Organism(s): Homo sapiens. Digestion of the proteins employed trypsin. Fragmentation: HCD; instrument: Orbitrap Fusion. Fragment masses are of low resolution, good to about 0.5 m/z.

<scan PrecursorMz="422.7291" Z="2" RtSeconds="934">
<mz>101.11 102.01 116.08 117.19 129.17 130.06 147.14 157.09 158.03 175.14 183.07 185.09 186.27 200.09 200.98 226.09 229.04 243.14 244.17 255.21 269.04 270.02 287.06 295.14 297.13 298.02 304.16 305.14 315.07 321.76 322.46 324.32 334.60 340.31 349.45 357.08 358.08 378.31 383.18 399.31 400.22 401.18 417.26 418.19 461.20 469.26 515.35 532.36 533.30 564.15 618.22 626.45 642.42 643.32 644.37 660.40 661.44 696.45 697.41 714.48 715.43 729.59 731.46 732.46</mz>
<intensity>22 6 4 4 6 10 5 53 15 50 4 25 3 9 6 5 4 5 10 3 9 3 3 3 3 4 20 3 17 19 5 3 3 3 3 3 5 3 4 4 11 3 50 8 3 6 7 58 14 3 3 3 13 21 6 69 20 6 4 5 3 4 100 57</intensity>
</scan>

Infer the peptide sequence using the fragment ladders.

The precursor, m/z 422.7291 with charge state 2+, has neutral mass 843.444 Da.

y ions read from the C-terminal end; the starting point is water plus a proton (19.018):
y1 175.14: +156.12 = R
y2 304.16: +129.02 = E
y3 417.26: +113.10 = L/I
y4 532.36: +115.10 = D
y5 660.40: +128.04 = K/Q
y6 731.46: +71.06 = A
MH+ exceeds the last y ion by 112.99, corresponding to L/I

So the match is IAQDIER, and its mass works out to 843.445 Da. Caveat: nothing in these steps tells L from I or K from Q.

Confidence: firm
Explained peaks: a2 or y1-H2O at 157.09, y1 at 175.14, b2 at 185.09, b3-H2O at 295.14, y2 at 304.16, y5-H2O++ at 321.76, y3-H2O at 399.31, y3-NH3 or a4 at 400.22, y3 at 417.26, y3 isotope at 418.19, y4-NH3 at 515.35, y4 at 532.36, y4 isotope at 533.30, y5-H2O or a6 at 642.42, y5-NH3 at 643.32, y5-NH3 isotope at 644.37, y5 at 660.40, y5 isotope at 661.44, y6 at 731.46, y6 isotope at 732.46